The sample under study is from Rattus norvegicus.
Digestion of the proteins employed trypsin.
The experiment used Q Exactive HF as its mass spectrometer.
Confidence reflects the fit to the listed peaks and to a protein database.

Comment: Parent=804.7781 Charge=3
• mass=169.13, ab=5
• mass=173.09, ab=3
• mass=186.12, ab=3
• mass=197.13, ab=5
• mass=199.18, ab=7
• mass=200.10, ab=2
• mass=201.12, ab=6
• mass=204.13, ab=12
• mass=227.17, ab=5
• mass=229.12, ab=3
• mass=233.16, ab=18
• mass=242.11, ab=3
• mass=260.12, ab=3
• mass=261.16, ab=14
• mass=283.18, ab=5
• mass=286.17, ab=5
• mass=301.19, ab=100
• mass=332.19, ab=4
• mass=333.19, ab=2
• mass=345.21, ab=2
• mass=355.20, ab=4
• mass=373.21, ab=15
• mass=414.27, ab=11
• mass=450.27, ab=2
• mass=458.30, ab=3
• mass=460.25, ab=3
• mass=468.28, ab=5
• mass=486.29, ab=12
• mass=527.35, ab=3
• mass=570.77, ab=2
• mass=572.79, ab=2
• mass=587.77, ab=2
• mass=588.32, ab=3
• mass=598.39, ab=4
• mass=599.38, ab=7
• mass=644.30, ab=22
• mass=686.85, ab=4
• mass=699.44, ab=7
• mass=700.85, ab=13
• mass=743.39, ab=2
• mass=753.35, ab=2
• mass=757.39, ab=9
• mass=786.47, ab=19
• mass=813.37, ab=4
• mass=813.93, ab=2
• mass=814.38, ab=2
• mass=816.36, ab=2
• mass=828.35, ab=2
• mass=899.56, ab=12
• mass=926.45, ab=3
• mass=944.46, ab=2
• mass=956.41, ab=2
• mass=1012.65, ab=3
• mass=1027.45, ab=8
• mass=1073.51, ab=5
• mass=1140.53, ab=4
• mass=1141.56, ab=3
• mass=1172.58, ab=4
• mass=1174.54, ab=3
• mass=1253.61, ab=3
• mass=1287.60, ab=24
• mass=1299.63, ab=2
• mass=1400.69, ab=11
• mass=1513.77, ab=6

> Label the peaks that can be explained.
204.13: y2
301.19: y3
414.27: y4
527.35: y5
598.39: y6
699.44: y7
786.47: y8
899.56: y9
261.16: b2
332.19: b3
460.25: b4
816.36: b6
944.46: b7
1073.51: b8
1172.58: b9
1287.60: b10
644.30: b10^2+
1400.69: b11
700.85: b11^2+
1513.77: b12
757.39: b12^2+
813.93: b13^2+
186.12: y2-18
283.18: y3-18
926.45: b7-18
233.16: a2
173.09: internal-TA
199.18: internal-IL-28
200.10: internal-AQ
201.12: internal-IS
227.17: internal-IL
229.12: internal-EV
242.11: internal-STA-18
260.12: internal-STA
286.17: internal-TAL
373.21: internal-ISTA

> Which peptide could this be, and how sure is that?
1. LFAQQC[Nethylmaleimide]KEVDILISTALIPGK - 99%

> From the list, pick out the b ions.
b2, b3, b4, b6, b7, b8, b9, b10, b11, b12 and b13.

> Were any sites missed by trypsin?
The chain stayed uncut after K7, which makes 1.

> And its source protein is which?
proton-translocating NAD(P)(+) transhydrogenase (Nnt, A0A8I6A0P0), residues 358 to 378.